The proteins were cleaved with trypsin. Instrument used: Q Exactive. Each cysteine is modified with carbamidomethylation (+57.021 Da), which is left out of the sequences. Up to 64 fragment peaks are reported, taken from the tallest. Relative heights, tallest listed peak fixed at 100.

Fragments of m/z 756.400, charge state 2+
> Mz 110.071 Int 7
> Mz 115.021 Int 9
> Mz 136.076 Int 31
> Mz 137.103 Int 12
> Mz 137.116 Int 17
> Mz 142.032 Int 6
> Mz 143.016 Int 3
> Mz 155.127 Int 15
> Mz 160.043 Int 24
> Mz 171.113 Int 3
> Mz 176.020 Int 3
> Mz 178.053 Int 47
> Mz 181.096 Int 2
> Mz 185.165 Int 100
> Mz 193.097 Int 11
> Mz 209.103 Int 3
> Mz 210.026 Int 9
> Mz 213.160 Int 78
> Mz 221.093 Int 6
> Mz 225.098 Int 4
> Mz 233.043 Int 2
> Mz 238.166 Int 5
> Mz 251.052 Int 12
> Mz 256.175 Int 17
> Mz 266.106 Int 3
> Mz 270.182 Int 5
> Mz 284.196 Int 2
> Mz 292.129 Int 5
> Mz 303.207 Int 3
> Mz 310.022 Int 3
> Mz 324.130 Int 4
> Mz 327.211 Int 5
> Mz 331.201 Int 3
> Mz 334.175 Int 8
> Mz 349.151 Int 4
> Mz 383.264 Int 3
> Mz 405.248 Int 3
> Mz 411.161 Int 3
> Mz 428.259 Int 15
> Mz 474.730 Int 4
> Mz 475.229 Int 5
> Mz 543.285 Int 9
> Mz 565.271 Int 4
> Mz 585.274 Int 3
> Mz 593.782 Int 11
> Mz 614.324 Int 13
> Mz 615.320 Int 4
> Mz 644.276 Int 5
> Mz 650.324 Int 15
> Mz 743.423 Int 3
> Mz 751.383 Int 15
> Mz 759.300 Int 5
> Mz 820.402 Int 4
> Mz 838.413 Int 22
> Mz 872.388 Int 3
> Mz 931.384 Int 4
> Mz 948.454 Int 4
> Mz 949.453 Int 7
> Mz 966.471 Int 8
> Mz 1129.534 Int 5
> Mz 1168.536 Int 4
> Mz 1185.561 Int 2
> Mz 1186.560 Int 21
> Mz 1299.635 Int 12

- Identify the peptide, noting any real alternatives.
  1) IVIGYQSHADTATK(+8): secure

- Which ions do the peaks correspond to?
  110.071	immonium H
136.076	immonium Y
137.116	y1-H2O
155.127	y1
171.113	internal IG
185.165	a2
193.097	internal GY-CO
209.103	internal HA
213.160	b2
221.093	internal GY
225.098	internal SH
238.166	y2-H2O
256.175	y2
270.182	internal VIG
292.129	internal YQ
324.130	internal HAD
327.211	y3
334.175	internal IGY
349.151	internal GYQ
383.264	b4
411.161	internal SHAD
428.259	y4
474.730	y9-H2O++
475.229	y9-NH3++
543.285	y5
565.271	y10++
585.274	y11-NH3++
593.782	y11++
614.324	y6
650.324	y12++
751.383	y7
820.402	y8-H2O
838.413	y8
948.454	y9-H2O
949.453	y9-NH3
966.471	y9
1129.534	y10
1168.536	y11-H2O
1186.560	y11
1299.635	y12

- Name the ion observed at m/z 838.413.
  Ion y8 is the peak at m/z 838.413: the last 8 residues (SHADTATK), charge 1+.

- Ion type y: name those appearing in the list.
  y1, y2, y3, y4, y5, y6, y7, y8, y9, y10, y11 and y12.

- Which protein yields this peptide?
  Eukaryotic translation initiation factor 4E (EIF4E, P06730), residues 193 to 206.

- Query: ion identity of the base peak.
  The ion a2 accounts for m/z 185.165: the first 2 residues (IV), charge 1+, minus CO.